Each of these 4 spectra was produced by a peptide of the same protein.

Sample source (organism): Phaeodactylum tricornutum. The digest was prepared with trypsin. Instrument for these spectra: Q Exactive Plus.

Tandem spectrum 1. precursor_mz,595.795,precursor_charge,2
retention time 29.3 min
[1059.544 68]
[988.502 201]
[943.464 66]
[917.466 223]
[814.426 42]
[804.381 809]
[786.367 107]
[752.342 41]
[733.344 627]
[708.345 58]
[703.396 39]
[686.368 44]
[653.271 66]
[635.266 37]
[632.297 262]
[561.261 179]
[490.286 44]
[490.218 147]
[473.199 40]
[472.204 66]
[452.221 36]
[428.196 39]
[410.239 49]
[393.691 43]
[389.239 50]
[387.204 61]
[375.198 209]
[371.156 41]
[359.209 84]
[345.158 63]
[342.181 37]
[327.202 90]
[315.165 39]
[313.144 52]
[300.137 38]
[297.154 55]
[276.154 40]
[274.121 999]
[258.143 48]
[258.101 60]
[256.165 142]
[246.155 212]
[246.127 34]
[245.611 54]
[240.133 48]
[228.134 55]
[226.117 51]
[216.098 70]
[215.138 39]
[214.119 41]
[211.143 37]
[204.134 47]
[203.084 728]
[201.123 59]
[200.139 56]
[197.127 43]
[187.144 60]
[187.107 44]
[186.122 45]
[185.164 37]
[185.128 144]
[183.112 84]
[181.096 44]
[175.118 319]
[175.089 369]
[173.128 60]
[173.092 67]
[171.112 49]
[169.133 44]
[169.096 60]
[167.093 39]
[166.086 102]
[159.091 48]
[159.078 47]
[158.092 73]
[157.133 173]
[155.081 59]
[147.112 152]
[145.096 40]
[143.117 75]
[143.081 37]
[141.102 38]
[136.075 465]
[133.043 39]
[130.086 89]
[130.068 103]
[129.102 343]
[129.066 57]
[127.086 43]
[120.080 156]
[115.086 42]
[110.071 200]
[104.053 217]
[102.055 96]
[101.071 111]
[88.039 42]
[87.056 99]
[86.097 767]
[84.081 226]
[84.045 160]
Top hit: MAALATAADEAR
Match confidence: 99%
Peak annotations: 175.118: y1, 246.155: y2, 375.198: y3, 561.261: y5, 632.297: y6, 733.344: y7, 804.381: y8, 917.466: y9, 988.502: y10, 1059.544: y11, 203.084: b2, 274.121: b3, 387.204: b4, 158.092: y1-NH3, 473.199: y4-NH3, 786.367: y8-H2O, 393.691: y8-H2O 2+, 175.089: a2, 246.127: a3, 359.209: a4, 115.086: internal AA-CO, 143.081: internal AA, 145.096: internal AT-CO, 155.081: internal AT-H2O, 157.133: internal AL-CO, 173.092: internal AT, 185.128: internal AL, 256.165: internal AAL, 315.165: internal ATAA, 327.202: internal AALA, 84.045: Imm-E-H2O, 86.097: Imm-L/I, 88.039: Imm-D, 102.055: Imm-E, 104.053: Imm-M
Further peaks fit a co-eluting peptide: HHNTYVTNLNVTLEK [z=3] - 147.112: y1, 276.154: y2, 389.239: y3, 490.286: y4, 703.396: y6, 752.342: b6

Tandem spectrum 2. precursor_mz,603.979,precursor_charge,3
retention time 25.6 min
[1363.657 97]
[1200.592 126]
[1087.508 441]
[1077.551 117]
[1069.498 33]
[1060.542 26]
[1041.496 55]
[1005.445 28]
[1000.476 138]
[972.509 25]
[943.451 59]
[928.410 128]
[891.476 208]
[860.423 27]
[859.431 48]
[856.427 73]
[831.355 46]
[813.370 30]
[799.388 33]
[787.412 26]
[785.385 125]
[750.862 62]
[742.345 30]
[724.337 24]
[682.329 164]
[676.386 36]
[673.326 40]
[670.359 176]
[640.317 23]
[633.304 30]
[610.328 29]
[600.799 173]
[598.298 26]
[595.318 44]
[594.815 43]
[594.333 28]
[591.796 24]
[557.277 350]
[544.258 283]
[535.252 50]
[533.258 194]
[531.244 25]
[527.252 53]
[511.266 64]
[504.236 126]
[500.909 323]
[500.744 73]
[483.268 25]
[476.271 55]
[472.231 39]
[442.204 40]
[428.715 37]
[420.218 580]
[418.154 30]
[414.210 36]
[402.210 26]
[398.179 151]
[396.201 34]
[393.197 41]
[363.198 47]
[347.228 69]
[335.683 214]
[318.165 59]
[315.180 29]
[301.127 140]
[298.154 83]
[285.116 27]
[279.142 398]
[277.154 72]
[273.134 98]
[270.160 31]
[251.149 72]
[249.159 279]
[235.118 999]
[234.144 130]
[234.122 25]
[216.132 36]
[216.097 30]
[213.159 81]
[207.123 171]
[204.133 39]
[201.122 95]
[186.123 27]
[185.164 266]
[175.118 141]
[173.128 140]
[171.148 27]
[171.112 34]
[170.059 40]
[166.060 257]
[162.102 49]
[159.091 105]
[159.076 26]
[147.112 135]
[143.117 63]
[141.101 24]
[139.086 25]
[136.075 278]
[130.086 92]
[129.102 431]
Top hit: LVPHYISGSADLHGSTR
Match confidence: 99%
Peak annotations: 175.118: y1, 363.198: y3, 420.218: y4, 557.277: y5, 279.142: y5 2+, 670.359: y6, 335.683: y6 2+, 785.385: y7, 393.197: y7 2+, 856.427: y8, 428.715: y8 2+, 943.451: y9, 472.231: y9 2+, 1000.476: y10, 500.744: y10 2+, 1087.508: y11, 544.258: y11 2+, 1200.592: y12, 600.799: y12 2+, 1363.657: y13, 682.329: y13 2+, 750.862: y14 2+, 500.909: y14 3+, 799.388: y15 2+, 533.258: y15 3+, 213.159: b2, 610.328: b5, 402.210: y4-H2O, 1069.498: y11-H2O, 535.252: y11-H2O 2+, 591.796: y12-H2O 2+, 673.326: y13-H2O 2+, 742.345: y14-NH3 2+, 185.164: a2, 598.298: p-NH3 3+, 159.076: internal SA, 173.128: internal IS-CO, 201.122: internal IS, 207.123: internal PH-CO, 216.097: internal GSA, 235.118: internal PH, 249.159: internal YI-CO, 251.149: internal LH, 273.134: internal HY-CO, 277.154: internal YI, 301.127: internal HY, 398.179: internal PHY, 414.210: internal HYI, 511.266: internal PHYI, 136.075: Imm-Y

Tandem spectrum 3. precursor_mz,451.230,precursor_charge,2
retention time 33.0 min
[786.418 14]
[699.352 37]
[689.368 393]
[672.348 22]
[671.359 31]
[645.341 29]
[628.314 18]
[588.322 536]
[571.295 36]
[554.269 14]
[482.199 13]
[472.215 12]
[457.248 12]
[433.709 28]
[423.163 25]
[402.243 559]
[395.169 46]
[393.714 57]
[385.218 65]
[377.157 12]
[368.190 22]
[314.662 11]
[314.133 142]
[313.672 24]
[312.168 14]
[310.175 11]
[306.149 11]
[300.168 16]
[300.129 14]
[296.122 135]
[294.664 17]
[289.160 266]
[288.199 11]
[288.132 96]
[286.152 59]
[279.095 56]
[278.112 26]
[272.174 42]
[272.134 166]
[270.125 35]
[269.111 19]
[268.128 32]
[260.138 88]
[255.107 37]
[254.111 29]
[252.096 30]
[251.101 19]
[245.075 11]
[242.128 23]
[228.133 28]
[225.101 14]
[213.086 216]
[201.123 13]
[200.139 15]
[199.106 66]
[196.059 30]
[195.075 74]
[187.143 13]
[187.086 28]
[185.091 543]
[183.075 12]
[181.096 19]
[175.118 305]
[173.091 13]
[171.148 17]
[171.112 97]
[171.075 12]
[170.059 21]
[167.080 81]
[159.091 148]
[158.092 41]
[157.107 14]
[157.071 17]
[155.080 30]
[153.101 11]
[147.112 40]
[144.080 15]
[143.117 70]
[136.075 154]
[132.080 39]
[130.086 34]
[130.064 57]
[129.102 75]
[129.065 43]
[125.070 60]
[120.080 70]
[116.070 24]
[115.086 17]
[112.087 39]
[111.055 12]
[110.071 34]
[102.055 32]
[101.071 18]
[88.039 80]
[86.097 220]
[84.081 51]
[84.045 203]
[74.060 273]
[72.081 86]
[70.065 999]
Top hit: DPTWINR
Match confidence: 99%
Peak annotations: 175.118: y1, 289.160: y2, 402.243: y3, 588.322: y4, 294.664: y4 2+, 689.368: y5, 786.418: y6, 393.714: y6 2+, 213.086: b2, 314.133: b3, 157.107: y1-H2O, 158.092: y1-NH3, 272.134: y2-NH3, 385.218: y3-NH3, 571.295: y4-NH3, 286.152: y4-NH3 2+, 671.359: y5-H2O, 672.348: y5-NH3, 195.075: b2-H2O, 296.122: b3-H2O, 482.199: b4-H2O, 88.039: a1, 185.091: a2, 171.112: internal PT-CO, 181.096: internal PT-H2O, 199.106: internal PT, 200.139: internal IN-CO, 228.133: internal IN, 260.138: internal TW-CO, 272.174: internal WI-CO, 288.132: internal TW, 300.168: internal WI, 70.065: Imm-P, 74.060: Imm-T, 86.097: Imm-L/I, 112.087: Imm-R-NH3, 159.091: Imm-W

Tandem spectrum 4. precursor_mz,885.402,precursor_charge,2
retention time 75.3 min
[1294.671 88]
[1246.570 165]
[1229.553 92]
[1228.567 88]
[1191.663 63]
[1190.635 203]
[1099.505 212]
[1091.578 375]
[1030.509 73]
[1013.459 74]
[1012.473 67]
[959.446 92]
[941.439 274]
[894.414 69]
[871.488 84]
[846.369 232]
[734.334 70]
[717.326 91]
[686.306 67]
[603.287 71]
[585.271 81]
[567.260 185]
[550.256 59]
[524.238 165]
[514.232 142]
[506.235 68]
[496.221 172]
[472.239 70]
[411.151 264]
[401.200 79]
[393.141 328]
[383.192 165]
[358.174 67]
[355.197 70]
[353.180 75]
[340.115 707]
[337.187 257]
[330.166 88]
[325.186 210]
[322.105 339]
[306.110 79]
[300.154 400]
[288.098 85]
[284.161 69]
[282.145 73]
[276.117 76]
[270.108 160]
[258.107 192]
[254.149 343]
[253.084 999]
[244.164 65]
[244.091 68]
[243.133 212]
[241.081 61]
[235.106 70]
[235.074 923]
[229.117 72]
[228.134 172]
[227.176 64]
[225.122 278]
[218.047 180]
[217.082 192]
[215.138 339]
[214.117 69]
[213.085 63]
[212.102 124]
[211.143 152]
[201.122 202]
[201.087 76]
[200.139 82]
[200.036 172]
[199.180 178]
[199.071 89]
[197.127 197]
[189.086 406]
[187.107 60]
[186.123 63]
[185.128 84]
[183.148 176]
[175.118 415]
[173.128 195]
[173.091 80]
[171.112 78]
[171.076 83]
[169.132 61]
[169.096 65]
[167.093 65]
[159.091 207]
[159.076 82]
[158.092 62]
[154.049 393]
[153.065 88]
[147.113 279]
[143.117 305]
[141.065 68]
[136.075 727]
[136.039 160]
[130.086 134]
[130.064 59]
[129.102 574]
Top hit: ELGMTAENLASEIASM(ox)S
Match confidence: 95%
Peak annotations: 253.084: y2, 340.115: y3, 411.151: y4, 524.238: y5, 243.133: b2, 300.154: b3, 603.287: b6, 846.369: b8, 959.446: b9, 1246.570: b12, 189.086: y2-CH4SO, 235.074: y2-H2O, 276.117: y3-CH4SO, 322.105: y3-H2O, 393.141: y4-H2O, 506.235: y5-H2O, 225.122: b2-H2O, 282.145: b3-H2O, 514.232: b5-H2O, 585.271: b6-H2O, 941.439: b9-H2O, 1012.473: b10-H2O, 1013.459: b10-NH3, 1099.505: b11-H2O, 1228.567: b12-H2O, 215.138: a2, 288.098: internal ASM(ox)-H2O, 306.110: internal ASM(ox), 330.166: internal SEI, 401.200: internal LASE

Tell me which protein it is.
Transketolase (PTTT1_LOCUS46362, A0A8J9SVE5).

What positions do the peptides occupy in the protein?
MAALATAADEAR (16-27), DPTWINR (66-72), LVPHYISGSADLHGSTR (387-403), ELGMTAENLASEIASMS (663-679).

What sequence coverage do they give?
The peptides cover 53 of the 679 residues, i.e. 8%.